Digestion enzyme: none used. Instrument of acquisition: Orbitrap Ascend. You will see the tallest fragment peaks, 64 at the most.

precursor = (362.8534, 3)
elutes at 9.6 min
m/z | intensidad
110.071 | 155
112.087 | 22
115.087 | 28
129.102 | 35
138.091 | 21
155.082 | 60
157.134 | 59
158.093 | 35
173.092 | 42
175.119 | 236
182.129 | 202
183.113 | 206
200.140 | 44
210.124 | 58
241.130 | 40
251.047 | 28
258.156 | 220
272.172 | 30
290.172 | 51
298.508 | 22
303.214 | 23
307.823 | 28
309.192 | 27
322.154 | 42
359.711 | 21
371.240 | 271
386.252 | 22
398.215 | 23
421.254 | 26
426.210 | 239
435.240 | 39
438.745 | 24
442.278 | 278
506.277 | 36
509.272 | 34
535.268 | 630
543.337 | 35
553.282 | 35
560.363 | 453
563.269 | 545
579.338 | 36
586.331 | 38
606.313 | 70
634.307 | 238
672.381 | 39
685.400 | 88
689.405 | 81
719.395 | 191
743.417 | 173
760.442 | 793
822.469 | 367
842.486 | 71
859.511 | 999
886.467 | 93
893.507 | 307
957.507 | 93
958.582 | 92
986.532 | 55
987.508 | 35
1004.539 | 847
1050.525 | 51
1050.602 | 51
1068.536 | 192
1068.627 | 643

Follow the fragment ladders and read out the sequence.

Taking the precursor at m/z 362.8534 with its charge of 3+, we get a neutral mass of 1085.538 Da.

y fragments, read from the C-terminus, starting with one water and one proton (19.018):
y1 175.119: +156.101 = R
y2 322.154: +147.035 = M(+15.99)
y3 435.240: +113.086 = L/I
y4 506.277: +71.037 = A
y(n) 886.467: +380.190 = a gap, left open
y(n) 957.507: +71.040 = A
Gap between the last y ion and the whole peptide (MH+): 129.04 = E

Putting the steps together: EA<gap 380.190>ALM(ox)R. This is not a full sequence. Read L as L or I.

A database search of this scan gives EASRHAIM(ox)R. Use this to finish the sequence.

SRH weighs 380.192, for the gap of 380.190.
Calculated mass 1085.540 Da; observed 1085.538 Da.

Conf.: very high
Matched peaks:
  175.119 y1
  322.154 y2
  435.240 y3
  506.277 y4
  886.467 y7
  957.507 y8
  158.093 y1-NH3
  258.156 y2-CH4SO
  371.240 y3-CH4SO
  442.278 y4-CH4SO
  579.338 y5-CH4SO
  822.469 y7-CH4SO
  893.507 y8-CH4SO
  426.210 b4-H2O
  563.269 b5-H2O
  634.307 b6-H2O
  173.092 a2
  110.071 imm. H
  112.087 imm. R-NH3
Likely co-fragmented peptide: QVVAETRKR, 3+, precursor 362.89. Ions: y2 303.214, y4 560.363, y5 689.405, y6 760.442, y7 859.511, y8 958.582